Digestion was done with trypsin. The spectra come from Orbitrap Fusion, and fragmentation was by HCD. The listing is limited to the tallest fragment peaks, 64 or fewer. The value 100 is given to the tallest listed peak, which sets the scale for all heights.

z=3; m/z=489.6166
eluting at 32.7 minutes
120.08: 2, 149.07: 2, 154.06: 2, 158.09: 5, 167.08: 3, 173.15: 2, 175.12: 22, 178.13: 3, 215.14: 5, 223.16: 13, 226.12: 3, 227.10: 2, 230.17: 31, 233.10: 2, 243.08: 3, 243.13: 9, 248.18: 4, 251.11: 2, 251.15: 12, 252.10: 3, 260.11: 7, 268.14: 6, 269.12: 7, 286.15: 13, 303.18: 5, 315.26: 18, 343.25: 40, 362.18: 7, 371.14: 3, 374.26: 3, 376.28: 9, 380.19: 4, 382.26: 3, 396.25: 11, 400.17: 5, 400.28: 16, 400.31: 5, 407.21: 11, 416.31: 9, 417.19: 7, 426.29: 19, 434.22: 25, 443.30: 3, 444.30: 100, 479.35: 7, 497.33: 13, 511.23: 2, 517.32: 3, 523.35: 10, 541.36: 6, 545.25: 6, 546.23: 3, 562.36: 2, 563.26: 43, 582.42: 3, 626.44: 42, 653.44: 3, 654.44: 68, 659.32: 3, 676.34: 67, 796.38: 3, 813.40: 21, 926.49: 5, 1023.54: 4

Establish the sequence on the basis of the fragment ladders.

Precursor m/z 489.6166 at 3+ works out to 1465.828 Da neutral mass.

y series read C-terminus first; origin at water plus a proton (19.018):
y1 175.12: +156.10 = R
y2 303.18: +128.06 = Q
y3 434.22: +131.04 = M
y4 563.26: +129.04 = E
y5 676.34: +113.08 = L/I
y6 813.40: +137.06 = H
y7 926.49: +113.09 = L/I
y8 1023.54: +97.05 = P
End of the y ladder to MH+: 443.30 = possibly L/I + T, after taking off the terminal +229.16

Take a proton (1.007) as the start and read the b series from the N-terminus:
b1 343.25: +342.24 = L/I with the terminal +229.16
b2 444.30: +101.05 = T
b3 541.36: +97.06 = P
b4 654.44: +113.08 = L/I

The peptide that matches is (+229.16)-LTPLHLEMQR, with a calculated mass of 1465.828 Da. The ladders do not distinguish L from I.

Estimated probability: 0.99
Interpreted peaks: y(1)-NH3 at 158.09; y(1) at 175.12; int(LE-CO) at 215.14; int(LH-CO) at 223.16; cleaved tag at 230.17; int(LE) at 243.13; int(LH) at 251.15; int(MQ) at 260.11; y(2)-NH3 at 286.15; y(2) at 303.18; a(1) at 315.26; b(1) at 343.25; int(HLE-H2O) at 362.18; int(HLE) at 380.19; b(5)(2+) at 396.25; y(6)(2+) at 407.21; a(2) at 416.31; y(3)-NH3 at 417.19; b(2)-H2O at 426.29; y(3) at 434.22; b(2) at 444.30; int(HLEM) at 511.23; b(7)(2+) at 517.32; b(3)-H2O at 523.35; b(3) at 541.36; y(4)-H2O at 545.25; y(4)-NH3 at 546.23; y(4) at 563.26; a(4) at 626.44; b(4) at 654.44; y(5)-NH3 at 659.32; y(5) at 676.34; y(6)-NH3 at 796.38; y(6) at 813.40; y(7) at 926.49; y(8) at 1023.54